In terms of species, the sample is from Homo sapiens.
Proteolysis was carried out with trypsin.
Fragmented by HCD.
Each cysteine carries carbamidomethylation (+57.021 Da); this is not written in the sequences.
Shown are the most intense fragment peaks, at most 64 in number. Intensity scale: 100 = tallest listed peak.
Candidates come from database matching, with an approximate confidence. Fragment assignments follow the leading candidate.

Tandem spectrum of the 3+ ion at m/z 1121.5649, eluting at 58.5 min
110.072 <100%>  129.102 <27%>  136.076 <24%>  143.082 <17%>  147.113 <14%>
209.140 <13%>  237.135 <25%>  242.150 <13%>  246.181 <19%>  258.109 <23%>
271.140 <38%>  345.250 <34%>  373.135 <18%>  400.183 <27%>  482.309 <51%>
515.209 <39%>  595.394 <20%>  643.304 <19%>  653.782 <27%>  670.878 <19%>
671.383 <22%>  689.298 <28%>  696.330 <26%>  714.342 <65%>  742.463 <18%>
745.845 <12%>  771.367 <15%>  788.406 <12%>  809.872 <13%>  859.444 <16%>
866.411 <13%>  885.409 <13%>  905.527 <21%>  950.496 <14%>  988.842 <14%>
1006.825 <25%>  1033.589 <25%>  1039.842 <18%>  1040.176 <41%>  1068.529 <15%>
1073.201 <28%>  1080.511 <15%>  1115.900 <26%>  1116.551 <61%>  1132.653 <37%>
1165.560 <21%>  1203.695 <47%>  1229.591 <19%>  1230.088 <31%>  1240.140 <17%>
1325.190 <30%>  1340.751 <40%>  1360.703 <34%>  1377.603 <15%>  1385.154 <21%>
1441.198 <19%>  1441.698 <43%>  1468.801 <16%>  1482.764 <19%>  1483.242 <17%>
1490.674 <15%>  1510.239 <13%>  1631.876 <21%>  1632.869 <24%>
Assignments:
y1 +K: 147.113
y2 +V: 246.181
y3 +V: 345.250
y4 +H: 482.309
y5 +L: 595.394
y6 +F: 742.463
y7 +Y: 905.527
y8 +Q: 1033.589
y9 +V: 1132.653
y10 +A: 1203.695
y11 +H: 1340.751
y11++: 670.878
y12 +Q: 1468.801
y13 +Y: 1631.876
y22++: 1325.190
y23++ +A: 1360.703
b2 +AA: 143.082
b3 +Q: 271.140
b4 +E: 400.183
b5 +D: 515.209
b6 +K: 643.304
b7 +A: 714.342
b8 +G: 771.367
b9 +N: 885.409
b12++ +YEE: 653.782
b13 +A: 1377.603
b13++: 689.298
b14 +L: 1490.674
b14++: 745.845
b15++ +Q: 809.872
b16++ +L: 866.411
b19++ +YQH: 1080.511
b21++ +AV: 1165.560
b22++ +Q: 1229.591
b25++ +YFL: 1441.198
y1-H2O: 129.102
b7-H2O: 696.330
prec-NH3+++: 1115.900
HV-CO internal: 209.140
HV internal: 237.135
LQ internal: 242.150
QE internal: 258.109
QED internal: 373.135
H immonium: 110.072
Y immonium: 136.076
y11++ iso1: 671.383
b22++ iso1: 1230.088
b25++ iso1: 1441.698
y13 iso1: 1632.869
Call: AAQEDKAGNYEEALQLYQHAVQYFLHVVK
Certainty: firm, 99%
Competing matches: -
Calculated monoisotopic mass: 3361.6731 Da
Error: -0.1 ppm
Share of listed intensity explained: 80%
Cleavages seen: 25 of 28
From protein: Vacuolar protein sorting-associated protein 4B (VPS4B, O75351)
Residues: 18-46
Taxon: Homo sapiens
Neutral mass: 3361.673 Da
Residues the ladder does not order: Y10-E12